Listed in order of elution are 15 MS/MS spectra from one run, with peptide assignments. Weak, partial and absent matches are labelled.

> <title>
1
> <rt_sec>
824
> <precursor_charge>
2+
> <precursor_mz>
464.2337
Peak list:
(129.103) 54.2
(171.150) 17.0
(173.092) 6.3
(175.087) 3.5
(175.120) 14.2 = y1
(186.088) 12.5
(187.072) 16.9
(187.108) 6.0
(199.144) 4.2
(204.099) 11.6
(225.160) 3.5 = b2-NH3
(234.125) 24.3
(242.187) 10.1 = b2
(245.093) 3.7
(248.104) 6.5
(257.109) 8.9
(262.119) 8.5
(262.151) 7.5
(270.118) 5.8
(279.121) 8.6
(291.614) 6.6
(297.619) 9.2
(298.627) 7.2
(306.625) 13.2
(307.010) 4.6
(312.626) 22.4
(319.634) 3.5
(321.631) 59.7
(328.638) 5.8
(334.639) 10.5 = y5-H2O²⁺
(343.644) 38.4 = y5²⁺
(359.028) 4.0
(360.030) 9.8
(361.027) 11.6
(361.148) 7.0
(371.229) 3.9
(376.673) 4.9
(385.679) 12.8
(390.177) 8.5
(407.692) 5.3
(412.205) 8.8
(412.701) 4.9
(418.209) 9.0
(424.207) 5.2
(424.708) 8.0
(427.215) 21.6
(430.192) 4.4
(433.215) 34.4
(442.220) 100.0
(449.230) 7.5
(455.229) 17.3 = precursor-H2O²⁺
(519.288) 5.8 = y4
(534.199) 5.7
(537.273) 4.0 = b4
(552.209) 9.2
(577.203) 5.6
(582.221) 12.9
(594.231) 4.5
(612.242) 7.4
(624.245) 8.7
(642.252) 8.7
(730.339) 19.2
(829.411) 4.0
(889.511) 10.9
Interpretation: KIEKTDR with a calcium ion in place of two protons (+37.947 Da); the site is not settled
Confidence in the match: tentative

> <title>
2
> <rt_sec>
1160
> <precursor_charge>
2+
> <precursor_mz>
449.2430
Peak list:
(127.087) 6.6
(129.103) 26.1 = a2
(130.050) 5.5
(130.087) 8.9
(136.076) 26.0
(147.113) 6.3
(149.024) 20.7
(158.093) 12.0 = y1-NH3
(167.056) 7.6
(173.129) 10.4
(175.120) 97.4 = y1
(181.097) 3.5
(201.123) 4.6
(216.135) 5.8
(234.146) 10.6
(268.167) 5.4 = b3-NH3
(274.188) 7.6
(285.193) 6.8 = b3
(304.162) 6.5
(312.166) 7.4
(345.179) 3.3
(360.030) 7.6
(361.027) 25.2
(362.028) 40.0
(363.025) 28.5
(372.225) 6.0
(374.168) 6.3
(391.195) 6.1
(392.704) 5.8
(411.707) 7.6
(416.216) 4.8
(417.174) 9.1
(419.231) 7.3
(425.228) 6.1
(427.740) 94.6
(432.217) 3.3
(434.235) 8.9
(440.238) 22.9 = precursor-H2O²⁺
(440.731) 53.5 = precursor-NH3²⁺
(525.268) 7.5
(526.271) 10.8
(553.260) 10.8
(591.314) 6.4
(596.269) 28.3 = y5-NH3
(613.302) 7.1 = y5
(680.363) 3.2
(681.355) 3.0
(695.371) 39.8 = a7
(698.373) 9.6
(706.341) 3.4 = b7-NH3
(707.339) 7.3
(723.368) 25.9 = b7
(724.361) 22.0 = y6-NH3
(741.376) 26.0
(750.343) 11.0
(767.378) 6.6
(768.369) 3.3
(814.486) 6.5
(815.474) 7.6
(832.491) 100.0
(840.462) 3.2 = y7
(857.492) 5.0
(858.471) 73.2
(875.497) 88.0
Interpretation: GVKTDLSR with a sodium ion in place of a proton (+21.982 Da) (unlocalised)
Confidence in the match: fairly confident

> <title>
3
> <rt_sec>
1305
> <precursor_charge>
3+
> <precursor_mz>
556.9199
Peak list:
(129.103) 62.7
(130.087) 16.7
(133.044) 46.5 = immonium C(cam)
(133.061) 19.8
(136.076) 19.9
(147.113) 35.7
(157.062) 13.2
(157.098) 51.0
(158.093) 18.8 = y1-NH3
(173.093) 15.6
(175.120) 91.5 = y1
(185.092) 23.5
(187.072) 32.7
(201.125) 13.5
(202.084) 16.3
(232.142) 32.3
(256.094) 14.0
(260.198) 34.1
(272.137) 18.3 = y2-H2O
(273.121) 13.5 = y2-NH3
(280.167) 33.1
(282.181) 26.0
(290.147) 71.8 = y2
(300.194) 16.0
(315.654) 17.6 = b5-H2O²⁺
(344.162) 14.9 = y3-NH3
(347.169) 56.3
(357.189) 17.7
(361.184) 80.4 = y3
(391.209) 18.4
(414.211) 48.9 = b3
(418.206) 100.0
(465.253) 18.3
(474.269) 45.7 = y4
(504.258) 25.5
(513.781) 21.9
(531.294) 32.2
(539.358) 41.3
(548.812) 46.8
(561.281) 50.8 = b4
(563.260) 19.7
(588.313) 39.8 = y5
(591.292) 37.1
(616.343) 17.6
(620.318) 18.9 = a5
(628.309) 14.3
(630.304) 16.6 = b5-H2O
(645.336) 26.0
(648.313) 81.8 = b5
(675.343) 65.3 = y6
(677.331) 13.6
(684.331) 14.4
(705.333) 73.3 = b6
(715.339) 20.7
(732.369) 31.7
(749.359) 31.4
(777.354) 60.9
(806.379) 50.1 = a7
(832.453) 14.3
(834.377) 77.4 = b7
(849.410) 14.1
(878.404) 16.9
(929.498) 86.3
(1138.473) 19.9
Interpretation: [Carbamidomethyl]-RAEFSGEC[Carbamidomethyl]SNLADR
Confidence in the match: leaning

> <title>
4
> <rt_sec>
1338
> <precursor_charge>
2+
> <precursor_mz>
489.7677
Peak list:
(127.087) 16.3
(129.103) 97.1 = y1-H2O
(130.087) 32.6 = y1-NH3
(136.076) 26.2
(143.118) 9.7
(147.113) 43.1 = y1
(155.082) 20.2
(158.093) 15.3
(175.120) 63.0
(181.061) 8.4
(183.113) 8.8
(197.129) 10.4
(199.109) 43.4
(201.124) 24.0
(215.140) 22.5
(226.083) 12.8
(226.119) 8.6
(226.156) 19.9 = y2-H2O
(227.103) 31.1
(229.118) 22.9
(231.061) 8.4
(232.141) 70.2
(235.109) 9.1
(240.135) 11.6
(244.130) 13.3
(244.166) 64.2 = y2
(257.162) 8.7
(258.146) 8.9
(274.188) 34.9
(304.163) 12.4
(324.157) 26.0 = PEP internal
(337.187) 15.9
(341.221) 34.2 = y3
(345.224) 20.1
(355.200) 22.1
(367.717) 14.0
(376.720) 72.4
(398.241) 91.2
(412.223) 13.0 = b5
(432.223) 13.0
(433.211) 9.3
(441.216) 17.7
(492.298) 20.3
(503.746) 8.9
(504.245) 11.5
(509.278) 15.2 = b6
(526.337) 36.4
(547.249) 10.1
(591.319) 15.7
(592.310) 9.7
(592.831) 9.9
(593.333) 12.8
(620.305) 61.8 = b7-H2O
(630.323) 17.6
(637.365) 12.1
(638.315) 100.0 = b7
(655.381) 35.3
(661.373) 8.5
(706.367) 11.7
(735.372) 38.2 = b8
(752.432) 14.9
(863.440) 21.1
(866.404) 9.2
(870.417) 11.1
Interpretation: AGAP[Oxidation]VPEPPK
Confidence in the match: doubtful
Could also be: KSFDLGSPK (doubtful); AGAPVP[Oxidation]EPPK (doubtful)

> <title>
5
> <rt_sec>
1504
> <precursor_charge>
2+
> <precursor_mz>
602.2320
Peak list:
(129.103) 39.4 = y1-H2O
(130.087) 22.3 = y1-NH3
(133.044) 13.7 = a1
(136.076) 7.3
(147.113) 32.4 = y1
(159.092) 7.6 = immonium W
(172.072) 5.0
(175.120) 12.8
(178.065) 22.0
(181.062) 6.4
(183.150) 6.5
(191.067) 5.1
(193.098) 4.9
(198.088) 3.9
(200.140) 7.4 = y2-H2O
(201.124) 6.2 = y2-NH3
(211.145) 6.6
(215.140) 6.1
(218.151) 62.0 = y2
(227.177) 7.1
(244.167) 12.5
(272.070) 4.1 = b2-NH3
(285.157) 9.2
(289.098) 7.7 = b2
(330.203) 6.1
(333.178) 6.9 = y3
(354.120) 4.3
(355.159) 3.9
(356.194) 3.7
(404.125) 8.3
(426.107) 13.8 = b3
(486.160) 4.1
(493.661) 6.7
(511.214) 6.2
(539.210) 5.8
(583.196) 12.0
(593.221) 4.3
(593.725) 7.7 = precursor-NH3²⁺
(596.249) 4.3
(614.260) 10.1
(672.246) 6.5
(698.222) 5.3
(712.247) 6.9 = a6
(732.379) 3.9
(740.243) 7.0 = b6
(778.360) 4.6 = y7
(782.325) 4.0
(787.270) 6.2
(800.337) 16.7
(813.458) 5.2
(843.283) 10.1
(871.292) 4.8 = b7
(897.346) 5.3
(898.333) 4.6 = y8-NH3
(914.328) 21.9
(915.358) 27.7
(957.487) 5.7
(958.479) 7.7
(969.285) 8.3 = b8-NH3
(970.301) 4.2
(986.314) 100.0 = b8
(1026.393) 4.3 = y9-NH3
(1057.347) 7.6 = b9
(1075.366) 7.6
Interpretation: C[Carbamidomethyl]QDWGAMDAK, carrying a sodium ion in place of a proton (+21.982 Da) at an undetermined site
Confidence in the match: fairly confident

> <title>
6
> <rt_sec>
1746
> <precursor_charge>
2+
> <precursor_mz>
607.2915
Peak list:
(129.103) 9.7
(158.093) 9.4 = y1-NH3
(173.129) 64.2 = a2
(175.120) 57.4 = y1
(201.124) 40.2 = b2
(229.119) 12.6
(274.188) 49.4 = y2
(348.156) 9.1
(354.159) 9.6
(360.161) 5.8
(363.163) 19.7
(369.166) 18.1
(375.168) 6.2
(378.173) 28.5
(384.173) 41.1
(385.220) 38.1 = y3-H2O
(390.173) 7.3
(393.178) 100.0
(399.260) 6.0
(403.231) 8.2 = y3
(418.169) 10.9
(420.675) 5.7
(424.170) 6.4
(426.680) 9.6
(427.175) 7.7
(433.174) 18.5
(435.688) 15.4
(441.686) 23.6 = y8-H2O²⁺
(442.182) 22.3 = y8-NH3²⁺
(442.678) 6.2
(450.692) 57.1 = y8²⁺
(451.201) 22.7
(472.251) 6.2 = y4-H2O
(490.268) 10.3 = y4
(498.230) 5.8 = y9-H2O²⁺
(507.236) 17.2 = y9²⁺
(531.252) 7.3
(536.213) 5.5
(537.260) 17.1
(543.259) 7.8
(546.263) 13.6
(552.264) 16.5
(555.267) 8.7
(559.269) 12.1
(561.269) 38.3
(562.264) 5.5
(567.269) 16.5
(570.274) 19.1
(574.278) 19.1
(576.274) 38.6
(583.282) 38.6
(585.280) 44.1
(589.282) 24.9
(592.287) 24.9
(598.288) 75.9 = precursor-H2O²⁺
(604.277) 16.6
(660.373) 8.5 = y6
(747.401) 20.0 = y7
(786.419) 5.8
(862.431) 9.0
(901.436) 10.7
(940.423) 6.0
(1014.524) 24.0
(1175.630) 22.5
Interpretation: TVLDSGISEVR and a calcium ion in place of two protons (+37.947 Da), position not fixed by the fragments
Confidence in the match: fairly confident

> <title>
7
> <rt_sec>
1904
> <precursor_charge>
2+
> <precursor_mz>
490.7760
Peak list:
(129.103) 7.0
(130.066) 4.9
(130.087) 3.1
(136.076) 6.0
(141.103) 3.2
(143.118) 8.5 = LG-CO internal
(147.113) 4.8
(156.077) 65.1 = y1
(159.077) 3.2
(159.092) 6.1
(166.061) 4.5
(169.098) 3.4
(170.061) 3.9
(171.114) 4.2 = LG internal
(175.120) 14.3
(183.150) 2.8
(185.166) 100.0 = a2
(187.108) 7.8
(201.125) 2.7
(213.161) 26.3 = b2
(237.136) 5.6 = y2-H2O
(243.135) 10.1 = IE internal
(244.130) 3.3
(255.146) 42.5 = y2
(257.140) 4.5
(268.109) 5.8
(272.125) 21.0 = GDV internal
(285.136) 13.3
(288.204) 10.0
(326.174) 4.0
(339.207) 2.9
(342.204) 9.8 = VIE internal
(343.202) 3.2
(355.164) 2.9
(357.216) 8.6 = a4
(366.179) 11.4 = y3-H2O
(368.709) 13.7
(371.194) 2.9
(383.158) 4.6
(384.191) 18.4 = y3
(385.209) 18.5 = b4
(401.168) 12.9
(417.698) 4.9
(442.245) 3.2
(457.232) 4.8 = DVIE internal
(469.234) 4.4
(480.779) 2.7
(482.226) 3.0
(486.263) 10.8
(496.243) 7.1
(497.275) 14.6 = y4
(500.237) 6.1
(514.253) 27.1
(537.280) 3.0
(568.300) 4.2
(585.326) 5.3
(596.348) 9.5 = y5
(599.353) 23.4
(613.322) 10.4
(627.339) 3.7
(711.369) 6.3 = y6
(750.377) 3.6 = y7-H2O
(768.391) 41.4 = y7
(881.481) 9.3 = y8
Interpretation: VLGDVIEVH
Confidence in the match: confident
PTMs: none; Elemental formula: C44H73N11O14; Calculated monoisotopic mass: 979.5338 Da; Peptide ends: one end was not made by the enzyme

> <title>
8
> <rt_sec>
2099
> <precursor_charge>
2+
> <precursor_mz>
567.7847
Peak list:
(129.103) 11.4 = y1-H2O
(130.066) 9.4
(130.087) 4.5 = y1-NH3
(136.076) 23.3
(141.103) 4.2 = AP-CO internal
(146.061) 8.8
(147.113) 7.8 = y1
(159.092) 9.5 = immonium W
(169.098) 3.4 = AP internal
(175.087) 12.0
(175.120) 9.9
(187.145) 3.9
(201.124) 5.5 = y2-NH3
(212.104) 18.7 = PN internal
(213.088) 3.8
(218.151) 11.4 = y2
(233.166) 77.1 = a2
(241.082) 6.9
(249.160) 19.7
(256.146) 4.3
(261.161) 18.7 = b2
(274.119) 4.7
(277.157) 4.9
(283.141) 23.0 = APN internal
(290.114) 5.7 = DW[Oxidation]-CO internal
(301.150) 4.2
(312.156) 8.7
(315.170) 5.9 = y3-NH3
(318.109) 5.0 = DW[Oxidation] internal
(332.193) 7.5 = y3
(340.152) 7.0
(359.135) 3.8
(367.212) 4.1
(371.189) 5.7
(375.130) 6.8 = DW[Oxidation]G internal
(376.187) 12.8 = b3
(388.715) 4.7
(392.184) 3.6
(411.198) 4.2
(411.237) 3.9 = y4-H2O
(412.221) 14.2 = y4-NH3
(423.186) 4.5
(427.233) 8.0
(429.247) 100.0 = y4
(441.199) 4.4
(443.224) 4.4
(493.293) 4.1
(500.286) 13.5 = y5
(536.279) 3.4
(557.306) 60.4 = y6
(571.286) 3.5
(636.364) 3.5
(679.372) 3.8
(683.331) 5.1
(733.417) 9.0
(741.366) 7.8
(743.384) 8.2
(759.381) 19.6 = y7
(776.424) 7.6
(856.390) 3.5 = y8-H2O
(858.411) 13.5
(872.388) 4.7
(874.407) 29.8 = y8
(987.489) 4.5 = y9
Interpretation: FLDW[Oxidation]GAPNAK
Confidence in the match: leaning

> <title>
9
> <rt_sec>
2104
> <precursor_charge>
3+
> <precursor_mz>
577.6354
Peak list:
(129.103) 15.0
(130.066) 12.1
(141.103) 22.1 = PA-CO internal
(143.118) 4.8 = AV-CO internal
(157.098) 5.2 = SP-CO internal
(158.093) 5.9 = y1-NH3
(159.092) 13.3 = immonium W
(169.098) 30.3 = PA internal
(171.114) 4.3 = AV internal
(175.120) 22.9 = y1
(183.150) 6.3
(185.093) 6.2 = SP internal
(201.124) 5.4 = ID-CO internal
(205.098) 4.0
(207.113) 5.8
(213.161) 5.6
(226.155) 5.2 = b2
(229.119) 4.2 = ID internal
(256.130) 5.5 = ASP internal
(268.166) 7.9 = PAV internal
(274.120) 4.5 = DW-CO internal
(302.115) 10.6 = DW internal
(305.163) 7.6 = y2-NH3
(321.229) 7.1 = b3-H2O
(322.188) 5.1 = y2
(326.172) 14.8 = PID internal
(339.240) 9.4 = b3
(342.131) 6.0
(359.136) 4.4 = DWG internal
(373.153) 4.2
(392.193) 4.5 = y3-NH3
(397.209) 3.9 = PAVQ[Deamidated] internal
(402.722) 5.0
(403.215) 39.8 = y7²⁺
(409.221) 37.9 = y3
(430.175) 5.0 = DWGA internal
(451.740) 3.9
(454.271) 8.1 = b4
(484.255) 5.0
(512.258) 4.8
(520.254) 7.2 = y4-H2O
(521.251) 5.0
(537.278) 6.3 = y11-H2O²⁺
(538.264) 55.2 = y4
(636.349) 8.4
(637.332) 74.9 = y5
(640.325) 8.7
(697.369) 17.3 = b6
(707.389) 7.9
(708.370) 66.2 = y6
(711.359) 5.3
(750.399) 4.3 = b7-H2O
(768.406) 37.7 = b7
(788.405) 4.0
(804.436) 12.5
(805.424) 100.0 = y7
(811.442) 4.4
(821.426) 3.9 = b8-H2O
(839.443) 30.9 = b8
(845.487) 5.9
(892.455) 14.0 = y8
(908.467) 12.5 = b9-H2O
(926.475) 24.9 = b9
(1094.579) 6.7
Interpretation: KPIDWGAASPAVQ[Deamidated]SFR
Confidence in the match: confident
PTMs: deamidation on Q13; Elemental formula: C79H119N21O23; Calculated monoisotopic mass: 1729.8788 Da

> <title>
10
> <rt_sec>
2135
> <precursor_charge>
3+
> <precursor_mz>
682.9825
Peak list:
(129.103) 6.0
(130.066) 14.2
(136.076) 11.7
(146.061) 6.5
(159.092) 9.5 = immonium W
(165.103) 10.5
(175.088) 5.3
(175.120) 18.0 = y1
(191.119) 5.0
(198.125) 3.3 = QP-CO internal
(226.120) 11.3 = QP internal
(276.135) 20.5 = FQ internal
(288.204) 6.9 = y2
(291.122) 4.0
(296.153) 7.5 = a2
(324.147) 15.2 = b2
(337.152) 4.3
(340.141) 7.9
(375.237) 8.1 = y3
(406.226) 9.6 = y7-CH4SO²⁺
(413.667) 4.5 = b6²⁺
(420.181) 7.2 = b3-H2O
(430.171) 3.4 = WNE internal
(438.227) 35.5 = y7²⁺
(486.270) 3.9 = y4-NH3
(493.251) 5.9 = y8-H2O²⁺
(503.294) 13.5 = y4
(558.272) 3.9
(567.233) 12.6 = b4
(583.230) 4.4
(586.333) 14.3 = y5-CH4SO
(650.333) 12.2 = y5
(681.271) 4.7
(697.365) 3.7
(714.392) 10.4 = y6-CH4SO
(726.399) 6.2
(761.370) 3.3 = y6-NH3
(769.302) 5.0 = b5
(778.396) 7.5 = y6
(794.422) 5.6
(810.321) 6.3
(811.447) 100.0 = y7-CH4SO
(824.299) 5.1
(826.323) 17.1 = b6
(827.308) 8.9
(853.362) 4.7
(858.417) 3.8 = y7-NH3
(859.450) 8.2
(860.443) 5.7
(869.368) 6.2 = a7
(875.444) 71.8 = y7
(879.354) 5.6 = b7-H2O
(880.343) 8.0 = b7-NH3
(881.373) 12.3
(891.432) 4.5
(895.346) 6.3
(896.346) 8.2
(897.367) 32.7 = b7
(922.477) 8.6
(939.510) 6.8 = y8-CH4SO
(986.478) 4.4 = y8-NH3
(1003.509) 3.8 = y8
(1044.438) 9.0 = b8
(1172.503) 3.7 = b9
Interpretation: HWNEW[Oxidation]GAFQPQM[Oxidation]QSLR
Confidence in the match: leaning

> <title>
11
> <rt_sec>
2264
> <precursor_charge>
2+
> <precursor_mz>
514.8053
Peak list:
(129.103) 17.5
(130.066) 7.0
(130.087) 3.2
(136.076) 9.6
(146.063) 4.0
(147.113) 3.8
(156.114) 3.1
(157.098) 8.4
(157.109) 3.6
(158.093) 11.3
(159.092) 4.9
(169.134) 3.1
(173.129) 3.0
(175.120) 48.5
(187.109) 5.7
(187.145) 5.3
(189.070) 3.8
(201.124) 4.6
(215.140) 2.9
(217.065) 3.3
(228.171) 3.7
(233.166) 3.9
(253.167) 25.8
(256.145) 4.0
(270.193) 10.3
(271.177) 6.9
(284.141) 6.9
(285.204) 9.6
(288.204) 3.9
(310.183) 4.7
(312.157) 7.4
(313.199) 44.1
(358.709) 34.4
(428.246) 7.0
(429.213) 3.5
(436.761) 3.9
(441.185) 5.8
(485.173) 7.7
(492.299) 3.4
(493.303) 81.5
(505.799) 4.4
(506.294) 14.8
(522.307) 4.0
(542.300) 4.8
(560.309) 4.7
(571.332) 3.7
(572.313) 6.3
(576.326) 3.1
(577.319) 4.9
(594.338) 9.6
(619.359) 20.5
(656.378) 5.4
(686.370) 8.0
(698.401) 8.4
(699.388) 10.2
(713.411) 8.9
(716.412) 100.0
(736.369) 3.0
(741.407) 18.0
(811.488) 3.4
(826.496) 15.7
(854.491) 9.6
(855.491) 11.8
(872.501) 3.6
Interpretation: unassigned

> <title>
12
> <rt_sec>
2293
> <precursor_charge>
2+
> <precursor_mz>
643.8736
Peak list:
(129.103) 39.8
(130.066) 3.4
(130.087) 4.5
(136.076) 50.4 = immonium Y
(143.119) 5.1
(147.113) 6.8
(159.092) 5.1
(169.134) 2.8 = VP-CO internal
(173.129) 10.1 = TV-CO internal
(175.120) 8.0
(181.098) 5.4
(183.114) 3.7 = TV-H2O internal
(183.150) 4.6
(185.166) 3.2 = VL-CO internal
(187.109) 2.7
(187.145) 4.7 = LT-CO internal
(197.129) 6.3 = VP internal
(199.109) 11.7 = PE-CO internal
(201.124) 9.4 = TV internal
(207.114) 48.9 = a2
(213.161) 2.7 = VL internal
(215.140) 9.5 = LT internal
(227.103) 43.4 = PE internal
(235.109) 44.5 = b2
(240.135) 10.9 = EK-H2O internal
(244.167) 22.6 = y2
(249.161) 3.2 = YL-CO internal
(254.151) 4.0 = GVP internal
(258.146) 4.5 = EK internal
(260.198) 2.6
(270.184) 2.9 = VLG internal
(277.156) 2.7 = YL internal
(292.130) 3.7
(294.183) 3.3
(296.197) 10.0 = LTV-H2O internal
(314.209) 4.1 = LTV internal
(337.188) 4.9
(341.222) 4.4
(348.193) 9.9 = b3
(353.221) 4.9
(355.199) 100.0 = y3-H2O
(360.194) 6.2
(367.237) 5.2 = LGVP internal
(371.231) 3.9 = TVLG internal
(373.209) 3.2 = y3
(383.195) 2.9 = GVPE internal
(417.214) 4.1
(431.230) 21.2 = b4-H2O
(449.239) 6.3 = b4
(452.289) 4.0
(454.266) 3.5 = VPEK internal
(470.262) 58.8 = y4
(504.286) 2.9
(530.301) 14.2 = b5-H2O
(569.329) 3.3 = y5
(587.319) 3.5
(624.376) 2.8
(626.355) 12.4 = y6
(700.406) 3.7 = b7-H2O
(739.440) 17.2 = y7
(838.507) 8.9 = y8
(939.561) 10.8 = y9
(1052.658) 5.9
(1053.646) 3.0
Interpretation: AYLTVLGVPEKP
Confidence in the match: confident
PTMs: none; Elemental formula: C61H99N13O17; Calculated monoisotopic mass: 1285.7282 Da; Peptide ends: one end was not made by the enzyme

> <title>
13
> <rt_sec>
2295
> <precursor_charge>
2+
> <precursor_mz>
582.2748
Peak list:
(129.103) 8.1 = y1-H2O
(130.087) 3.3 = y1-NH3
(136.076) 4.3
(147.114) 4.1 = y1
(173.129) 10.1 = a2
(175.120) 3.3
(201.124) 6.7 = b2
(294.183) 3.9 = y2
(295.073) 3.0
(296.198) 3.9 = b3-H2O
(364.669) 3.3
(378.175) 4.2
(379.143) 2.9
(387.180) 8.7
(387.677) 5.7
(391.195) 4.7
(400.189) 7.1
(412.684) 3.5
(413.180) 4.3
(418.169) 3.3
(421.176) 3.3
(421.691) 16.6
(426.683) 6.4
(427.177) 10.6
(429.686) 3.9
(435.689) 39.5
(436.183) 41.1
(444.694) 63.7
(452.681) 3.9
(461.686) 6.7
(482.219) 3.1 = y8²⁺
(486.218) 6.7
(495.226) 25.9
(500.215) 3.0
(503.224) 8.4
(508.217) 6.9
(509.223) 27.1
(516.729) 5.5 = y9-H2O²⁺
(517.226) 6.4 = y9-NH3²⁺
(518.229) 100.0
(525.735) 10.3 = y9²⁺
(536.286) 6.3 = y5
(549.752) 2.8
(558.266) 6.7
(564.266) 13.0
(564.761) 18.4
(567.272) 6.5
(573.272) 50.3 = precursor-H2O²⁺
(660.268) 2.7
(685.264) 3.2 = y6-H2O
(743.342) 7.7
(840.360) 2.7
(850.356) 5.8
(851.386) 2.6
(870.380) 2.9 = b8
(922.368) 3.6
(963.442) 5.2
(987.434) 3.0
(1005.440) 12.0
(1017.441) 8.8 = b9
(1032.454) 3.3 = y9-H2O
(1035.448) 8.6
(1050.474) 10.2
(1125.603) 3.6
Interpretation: ISLFEGANFK plus a calcium ion in place of two protons (+37.947 Da), site not determined
Confidence in the match: leaning

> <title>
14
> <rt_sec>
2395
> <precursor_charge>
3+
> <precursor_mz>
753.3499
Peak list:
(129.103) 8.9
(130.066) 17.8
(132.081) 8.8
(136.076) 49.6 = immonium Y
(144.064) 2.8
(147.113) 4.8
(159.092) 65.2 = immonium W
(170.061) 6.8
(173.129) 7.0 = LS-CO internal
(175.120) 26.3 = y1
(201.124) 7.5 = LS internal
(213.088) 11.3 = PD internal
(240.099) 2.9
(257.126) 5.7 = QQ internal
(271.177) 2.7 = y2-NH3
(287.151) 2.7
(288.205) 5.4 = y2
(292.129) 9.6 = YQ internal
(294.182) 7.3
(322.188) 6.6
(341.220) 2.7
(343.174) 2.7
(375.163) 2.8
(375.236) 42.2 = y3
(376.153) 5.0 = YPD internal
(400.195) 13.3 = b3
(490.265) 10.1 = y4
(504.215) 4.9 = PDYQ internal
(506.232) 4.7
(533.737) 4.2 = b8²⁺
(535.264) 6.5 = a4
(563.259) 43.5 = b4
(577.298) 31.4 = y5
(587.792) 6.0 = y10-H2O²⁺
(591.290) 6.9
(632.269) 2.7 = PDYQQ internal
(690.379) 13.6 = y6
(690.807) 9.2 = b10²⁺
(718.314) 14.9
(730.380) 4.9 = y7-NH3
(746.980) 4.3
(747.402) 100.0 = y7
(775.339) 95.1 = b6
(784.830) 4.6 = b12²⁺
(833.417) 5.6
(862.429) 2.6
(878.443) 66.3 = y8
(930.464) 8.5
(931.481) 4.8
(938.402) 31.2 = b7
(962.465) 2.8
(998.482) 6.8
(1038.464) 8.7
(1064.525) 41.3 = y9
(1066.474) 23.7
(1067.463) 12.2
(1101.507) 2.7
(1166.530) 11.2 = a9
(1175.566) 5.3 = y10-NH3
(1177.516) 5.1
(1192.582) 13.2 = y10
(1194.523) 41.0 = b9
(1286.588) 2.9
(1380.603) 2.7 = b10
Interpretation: [Carbamidomethyl]-RGEYPDYQQWMGLSDSIR
Confidence in the match: tentative
Could also be: RGE[Carbamidomethyl]YPDYQQWMGLSDSIR (doubtful)
Localization is not certain.

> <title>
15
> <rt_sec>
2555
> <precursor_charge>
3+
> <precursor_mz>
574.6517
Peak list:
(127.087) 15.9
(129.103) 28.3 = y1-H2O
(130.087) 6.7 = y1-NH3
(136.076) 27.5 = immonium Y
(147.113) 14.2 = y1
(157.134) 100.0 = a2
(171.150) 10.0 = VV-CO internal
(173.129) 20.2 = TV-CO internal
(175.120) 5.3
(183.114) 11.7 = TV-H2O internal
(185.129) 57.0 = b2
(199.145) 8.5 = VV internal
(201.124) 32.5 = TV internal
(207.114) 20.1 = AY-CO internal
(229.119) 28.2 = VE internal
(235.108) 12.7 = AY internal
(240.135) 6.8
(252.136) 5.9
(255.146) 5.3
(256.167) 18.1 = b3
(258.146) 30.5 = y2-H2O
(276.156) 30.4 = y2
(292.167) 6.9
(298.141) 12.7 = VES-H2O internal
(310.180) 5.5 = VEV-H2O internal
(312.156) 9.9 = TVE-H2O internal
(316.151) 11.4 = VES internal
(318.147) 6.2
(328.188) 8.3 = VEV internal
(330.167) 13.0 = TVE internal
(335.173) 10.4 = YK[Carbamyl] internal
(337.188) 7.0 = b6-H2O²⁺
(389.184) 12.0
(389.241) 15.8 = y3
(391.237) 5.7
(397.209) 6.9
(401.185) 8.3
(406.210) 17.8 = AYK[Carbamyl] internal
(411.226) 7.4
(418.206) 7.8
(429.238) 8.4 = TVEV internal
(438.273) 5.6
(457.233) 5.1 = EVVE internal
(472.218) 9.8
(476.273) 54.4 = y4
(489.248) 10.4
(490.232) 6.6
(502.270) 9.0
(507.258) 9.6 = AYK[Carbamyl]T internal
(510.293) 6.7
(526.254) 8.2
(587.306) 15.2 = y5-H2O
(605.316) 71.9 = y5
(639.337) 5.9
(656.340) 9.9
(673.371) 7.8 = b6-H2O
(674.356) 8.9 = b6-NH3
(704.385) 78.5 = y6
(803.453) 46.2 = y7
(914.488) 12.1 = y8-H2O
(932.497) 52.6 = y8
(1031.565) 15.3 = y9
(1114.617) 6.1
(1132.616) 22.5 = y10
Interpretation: ALAYK[Carbamyl]TVEVVESIEK
Confidence in the match: fairly confident
PTMs: carbamylation on K5; Elemental formula: C77H128N18O26; Calculated monoisotopic mass: 1720.9247 Da

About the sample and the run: Species sampled: Homo sapiens. Proteolysis was carried out with trypsin. MS/MS on Q Exactive, fragmentation by HCD.